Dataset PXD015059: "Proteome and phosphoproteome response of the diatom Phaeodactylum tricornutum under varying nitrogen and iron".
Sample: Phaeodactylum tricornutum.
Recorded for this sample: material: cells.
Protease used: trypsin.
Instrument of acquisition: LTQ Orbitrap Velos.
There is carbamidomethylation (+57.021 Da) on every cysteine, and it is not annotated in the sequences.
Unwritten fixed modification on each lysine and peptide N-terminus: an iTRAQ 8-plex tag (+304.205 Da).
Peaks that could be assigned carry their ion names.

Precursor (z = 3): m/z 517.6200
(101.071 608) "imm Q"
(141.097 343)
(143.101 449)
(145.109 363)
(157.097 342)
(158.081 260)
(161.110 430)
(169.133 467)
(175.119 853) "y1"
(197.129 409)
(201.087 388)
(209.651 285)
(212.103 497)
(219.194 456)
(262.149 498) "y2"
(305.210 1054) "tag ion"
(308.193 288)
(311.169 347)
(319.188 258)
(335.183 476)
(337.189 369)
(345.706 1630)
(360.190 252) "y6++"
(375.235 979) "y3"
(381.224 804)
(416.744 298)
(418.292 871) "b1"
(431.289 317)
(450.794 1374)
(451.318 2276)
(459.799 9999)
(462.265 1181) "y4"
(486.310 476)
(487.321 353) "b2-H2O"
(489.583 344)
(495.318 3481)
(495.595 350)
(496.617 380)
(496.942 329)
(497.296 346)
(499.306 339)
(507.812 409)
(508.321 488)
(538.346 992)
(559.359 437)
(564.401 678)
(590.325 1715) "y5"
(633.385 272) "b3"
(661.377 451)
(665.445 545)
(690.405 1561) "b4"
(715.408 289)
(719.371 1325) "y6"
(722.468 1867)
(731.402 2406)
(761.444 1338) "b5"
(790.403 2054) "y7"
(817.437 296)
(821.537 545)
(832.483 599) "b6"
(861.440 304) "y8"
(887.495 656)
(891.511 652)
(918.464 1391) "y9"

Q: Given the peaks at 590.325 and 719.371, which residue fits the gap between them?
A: The match is glutamate (E): gap 129.046, residue mass 129.043.

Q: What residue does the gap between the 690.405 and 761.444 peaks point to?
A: Difference 71.039, in line with alanine (A) (residue mass 71.037).

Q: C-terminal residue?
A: Arginine, R.

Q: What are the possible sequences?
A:
#1 LSQGAAEQSLSR | high, 99%

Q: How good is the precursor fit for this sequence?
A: The error is +1.0 ppm, given a calculated m/z of 517.6195.

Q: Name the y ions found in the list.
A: y1, y2, y3, y4, y5, y6, y7, y8 and y9.

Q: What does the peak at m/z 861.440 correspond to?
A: m/z 861.440 is labelled y8, which refers to the last 8 residues (AAEQSLSR), charge 1+.

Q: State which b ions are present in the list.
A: b1, b3, b4, b5 and b6.